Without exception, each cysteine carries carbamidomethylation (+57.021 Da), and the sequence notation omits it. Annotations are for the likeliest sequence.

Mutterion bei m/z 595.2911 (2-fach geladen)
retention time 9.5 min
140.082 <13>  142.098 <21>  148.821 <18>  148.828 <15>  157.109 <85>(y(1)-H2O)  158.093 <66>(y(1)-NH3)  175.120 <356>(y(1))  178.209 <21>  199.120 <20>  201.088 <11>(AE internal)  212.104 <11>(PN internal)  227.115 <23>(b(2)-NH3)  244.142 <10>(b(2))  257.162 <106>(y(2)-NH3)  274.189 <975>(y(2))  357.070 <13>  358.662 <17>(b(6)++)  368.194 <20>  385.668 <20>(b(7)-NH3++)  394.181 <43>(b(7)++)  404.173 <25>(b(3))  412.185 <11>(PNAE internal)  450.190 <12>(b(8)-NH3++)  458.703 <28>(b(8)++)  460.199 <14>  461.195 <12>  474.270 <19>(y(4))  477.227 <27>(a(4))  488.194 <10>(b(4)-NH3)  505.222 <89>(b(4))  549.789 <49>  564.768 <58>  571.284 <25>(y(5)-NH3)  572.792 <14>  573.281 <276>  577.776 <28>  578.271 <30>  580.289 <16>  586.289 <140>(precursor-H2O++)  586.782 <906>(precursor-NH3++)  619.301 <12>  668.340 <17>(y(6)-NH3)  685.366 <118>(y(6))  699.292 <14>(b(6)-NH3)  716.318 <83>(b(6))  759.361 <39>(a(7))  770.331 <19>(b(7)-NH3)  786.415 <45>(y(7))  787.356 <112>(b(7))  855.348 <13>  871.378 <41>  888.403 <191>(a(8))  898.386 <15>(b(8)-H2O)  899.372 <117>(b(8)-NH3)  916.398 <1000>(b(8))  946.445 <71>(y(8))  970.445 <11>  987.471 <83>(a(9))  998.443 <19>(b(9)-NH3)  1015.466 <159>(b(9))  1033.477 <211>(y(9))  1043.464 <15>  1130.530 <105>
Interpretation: RSCTPNAEVR
ID confidence: 0.99
PTMs: only the fixed ones; Calculated monoisotopic mass: 1188.5670 Da; Mass error: +0.6 ppm; Bond coverage: 8 of 9

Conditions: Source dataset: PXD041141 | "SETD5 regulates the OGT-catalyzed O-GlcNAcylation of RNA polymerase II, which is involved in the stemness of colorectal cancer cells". Sample: Homo sapiens. Sample details: material: cells; genotype: overexpression of Flag-tagged SETD5 and OGT; treatment: Thiamet-G (OGA inhibitor); extract: anti-FLAG immunoprecipitation, SETD5 gel band in-gel tryptic digest. Digestion was done with trypsin. The spectra come from Orbitrap Fusion Lumos, and fragmentation was by HCD.